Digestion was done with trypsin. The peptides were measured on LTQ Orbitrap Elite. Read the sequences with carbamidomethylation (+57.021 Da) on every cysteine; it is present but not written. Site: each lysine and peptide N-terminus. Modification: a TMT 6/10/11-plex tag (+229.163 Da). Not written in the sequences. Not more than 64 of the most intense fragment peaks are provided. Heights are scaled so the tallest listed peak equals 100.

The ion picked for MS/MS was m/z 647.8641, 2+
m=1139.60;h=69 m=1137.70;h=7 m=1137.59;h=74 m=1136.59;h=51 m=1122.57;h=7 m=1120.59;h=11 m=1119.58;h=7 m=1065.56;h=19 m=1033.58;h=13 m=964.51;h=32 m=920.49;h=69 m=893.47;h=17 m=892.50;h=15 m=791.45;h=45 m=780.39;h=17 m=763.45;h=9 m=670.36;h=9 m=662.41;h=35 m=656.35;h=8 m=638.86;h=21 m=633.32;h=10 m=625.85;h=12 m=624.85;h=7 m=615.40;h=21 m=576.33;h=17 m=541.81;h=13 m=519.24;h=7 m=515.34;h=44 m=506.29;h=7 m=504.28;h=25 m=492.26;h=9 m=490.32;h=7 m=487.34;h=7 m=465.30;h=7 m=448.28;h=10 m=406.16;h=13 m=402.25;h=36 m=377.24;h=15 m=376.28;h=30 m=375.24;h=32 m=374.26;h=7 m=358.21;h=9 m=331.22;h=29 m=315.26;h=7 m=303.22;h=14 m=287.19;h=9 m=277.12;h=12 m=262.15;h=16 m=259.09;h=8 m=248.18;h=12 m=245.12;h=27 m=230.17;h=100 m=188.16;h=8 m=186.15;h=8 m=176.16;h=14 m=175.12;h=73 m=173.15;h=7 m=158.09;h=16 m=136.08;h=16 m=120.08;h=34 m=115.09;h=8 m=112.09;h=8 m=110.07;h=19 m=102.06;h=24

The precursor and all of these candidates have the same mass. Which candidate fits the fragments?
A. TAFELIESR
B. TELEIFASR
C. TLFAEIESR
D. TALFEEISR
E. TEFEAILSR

Candidate D.

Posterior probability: 99%
What each peak is: 175.12 -> y1 +R; 262.15 -> y2 +S; 375.24 -> y3 +I; 504.28 -> y4 +E; 633.32 -> y5 +E; 780.39 -> y6 +F; 893.47 -> y7 +L; 964.51 -> y8 +A; 331.22 -> b1 +T; 402.25 -> b2 +A; 515.34 -> b3 +L; 662.41 -> b4 +F; 791.45 -> b5 +E; 920.49 -> b6 +E; 1033.58 -> b7 +I; 158.09 -> y1-17; 245.12 -> y2-17; 358.21 -> y3-17; 303.22 -> a1; 374.26 -> a2; 487.34 -> a3; 763.45 -> a5; 892.50 -> a6; 638.86 -> parent-18^2; 259.09 -> int EE; 277.12 -> int FE; 406.16 -> int FEE; 519.24 -> int LFEE; 102.06 -> immonium E; 112.09 -> immonium R-17; 120.08 -> immonium F; 230.17 -> tag ion